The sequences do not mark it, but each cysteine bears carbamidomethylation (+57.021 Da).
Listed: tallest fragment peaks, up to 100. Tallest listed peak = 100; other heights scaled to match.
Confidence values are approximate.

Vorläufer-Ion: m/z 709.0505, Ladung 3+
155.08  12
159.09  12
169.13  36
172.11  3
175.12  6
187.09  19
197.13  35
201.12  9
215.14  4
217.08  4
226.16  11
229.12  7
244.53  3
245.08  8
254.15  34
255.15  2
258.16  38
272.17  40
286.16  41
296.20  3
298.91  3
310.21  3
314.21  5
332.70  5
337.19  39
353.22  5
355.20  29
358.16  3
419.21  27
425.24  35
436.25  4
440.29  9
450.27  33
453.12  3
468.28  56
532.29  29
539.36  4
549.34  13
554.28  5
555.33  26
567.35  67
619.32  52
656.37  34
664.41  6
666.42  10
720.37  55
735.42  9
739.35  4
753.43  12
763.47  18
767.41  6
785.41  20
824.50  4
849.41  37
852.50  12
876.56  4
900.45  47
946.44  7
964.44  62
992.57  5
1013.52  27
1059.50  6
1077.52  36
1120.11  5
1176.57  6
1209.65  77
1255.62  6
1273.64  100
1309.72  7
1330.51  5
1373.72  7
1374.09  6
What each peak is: y1+ +R (175.12), y2+ +P (272.17), y3+ +M[+15.9949] (419.21), y4+ +I (532.29), y5+ +S (619.32), y6+ +T (720.37), y7+ +E (849.41), y8+ +D (964.44), y9+ +L (1077.52), y11+ +PV (1273.64), b2+ +VW (286.16), b7+ (753.43), b8+ +V (852.50), y2-NH3+ (255.15), y5-CH4SO+ (555.33), y6-CH4SO+ (656.37), y8-CH4SO+ (900.45), y9-H2O+ (1059.50), y11-CH4SO+ (1209.65), y11-H2O+ (1255.62), y14-NH3++ (785.41), b7-H2O+ (735.42), a2+ (258.16), a8+ (824.50), int. VP-CO (169.13), int. VP (197.13), int. VT (201.12), int. TI (215.14), int. DE-CO (217.08), int. LD (229.12), int. DE (245.08), int. PGV (254.15), int. VPV (296.20), int. IVP (310.21), int. VTI (314.21), int. PGVT (355.20), int. LDE (358.16), int. PVLD (425.24), int. PGVTI (468.28), int. PVLDE (554.28), int. PGVTIV (567.35), W immonium (159.09)
Leading candidate: VWPGVTIVPVLDETSIM[+15.9949]PR (confidence 99%)
Modified residues: oxidation on M17
Elemental formula: C97H157N23O28S
Calculated monoisotopic mass: 2124.1289 Da
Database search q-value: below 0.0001
Source protein: F1-ATP synthase assembly protein (SMACR_01354, A0A8S8ZXD7)
Position in protein: 169-187
Order not fixed by the main ion series: V1-W2, P3-I7, P9-V10

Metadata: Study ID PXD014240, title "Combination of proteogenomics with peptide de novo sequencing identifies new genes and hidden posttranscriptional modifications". Material from Sordaria macrospora was analysed. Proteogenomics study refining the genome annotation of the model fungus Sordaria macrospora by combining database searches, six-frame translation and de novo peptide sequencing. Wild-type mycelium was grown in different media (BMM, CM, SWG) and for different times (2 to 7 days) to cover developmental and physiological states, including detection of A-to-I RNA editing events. Protein digestion was performed with trypsin.